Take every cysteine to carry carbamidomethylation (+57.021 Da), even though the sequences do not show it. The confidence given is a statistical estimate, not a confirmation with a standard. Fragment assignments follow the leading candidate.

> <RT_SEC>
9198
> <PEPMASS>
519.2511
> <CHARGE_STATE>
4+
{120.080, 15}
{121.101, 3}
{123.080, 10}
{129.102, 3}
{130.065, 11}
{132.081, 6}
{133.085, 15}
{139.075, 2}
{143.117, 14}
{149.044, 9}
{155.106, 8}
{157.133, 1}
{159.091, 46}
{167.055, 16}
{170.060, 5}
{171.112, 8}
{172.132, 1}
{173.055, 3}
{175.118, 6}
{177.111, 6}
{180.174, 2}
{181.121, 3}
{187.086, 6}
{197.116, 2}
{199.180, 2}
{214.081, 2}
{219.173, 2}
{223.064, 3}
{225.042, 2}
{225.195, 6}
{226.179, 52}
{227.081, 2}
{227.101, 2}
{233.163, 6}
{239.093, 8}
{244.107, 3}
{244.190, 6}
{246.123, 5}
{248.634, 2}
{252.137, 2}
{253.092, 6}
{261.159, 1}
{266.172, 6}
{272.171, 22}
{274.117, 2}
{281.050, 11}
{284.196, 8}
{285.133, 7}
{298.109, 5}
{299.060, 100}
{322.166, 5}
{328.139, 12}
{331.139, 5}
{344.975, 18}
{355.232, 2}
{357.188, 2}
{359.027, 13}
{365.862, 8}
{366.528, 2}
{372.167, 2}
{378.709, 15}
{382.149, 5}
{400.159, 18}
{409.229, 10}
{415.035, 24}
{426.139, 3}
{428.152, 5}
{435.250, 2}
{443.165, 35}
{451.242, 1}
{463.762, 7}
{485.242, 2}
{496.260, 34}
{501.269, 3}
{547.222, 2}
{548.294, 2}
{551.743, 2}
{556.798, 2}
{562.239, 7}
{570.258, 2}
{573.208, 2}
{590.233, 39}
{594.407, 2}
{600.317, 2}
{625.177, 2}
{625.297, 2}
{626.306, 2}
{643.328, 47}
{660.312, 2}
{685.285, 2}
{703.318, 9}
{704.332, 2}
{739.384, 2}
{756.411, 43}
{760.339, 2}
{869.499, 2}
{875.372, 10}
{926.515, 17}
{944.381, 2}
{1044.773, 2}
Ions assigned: y1 = 175.12; y2 = 272.17; y3 = 409.23; y4 = 496.26; y4(2+) = 248.63; y5 = 643.33; y5(2+) = 322.17; y6 = 756.41; y6(2+) = 378.71; y7 = 869.50; y7(2+) = 435.25; y8 = 926.52; y8(2+) = 463.76; y9(2+) = 556.80; y10(2+) = 600.32; b2 = 328.14; b3 = 443.17; b4 = 590.23; b5 = 703.32; b6 = 760.34; b7 = 875.37; y5-NH3 = 626.31; y6-NH3 = 739.38; b8-H2O = 944.38; a4 = 562.24; int LG-CO = 143.12; int LG = 171.11; int GD = 173.06; int FL-CO = 233.16; int WG = 244.11; int SW-CO = 246.12; int HD = 253.09; int FL = 261.16; int SW = 274.12; int GIL = 284.20; int SWG = 331.14; int WGI = 357.19; int FSH = 372.17; int HDF = 400.16; imm(F) = 120.08; imm(W) = 159.09
Putative peptide: [+43.0058]-FHDFLGDSWGILFSHPR (prob. 99%)
Chemical formula: C98H132N26O25; Error: -5.0 ppm; Share of listed intensity explained: 52%; Source protein: Peroxiredoxin-6 (PRDX6, P30041); Protein positions: 25-41; Taxon: Homo sapiens

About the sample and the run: Source organism: Homo sapiens. Conditions of this sample: run type: fraction series; strain: HEK293; material: cells; dose: 1 mg peptide; fraction: 03. Digestion enzyme: trypsin. Method used for fragmentation: HCD.